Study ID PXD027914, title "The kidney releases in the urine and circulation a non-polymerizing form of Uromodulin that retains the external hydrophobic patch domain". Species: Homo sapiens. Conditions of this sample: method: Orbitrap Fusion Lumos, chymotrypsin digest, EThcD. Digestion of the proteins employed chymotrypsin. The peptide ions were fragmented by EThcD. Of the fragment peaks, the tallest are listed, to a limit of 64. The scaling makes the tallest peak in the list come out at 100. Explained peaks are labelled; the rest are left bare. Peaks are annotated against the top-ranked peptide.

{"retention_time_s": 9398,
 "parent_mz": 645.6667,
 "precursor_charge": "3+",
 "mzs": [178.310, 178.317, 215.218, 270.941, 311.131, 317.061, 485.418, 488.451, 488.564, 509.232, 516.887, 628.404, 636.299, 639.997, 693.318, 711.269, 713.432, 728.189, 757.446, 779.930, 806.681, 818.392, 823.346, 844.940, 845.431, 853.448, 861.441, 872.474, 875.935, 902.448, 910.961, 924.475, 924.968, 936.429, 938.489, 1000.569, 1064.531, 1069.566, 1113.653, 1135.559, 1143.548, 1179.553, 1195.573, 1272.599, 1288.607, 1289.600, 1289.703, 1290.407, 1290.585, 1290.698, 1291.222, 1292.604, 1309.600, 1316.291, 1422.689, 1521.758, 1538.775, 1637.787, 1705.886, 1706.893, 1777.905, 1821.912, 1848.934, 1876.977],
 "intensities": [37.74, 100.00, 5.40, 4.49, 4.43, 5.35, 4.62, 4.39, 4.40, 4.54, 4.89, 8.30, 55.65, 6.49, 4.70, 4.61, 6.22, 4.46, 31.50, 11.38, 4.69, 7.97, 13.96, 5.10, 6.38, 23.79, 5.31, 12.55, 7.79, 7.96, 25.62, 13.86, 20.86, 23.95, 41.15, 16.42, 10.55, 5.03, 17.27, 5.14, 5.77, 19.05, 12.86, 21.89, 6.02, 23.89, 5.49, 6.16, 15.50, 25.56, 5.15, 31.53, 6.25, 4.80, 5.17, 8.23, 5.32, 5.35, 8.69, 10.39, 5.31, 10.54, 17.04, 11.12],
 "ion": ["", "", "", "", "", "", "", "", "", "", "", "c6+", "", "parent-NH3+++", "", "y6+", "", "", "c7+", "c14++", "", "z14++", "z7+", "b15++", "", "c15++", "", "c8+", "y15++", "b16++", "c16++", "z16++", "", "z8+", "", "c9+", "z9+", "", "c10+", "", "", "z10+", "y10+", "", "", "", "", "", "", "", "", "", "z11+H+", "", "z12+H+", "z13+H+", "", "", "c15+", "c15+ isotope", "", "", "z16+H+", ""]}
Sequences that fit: {"ALVDVLEDKLKGEMM(ox)DL": "low", "ALVDVIEDKLKGEMM(ox)DL": "low"}
The sequence fits with Ile and with Leu.
Measured neutral mass: 1933.978 Da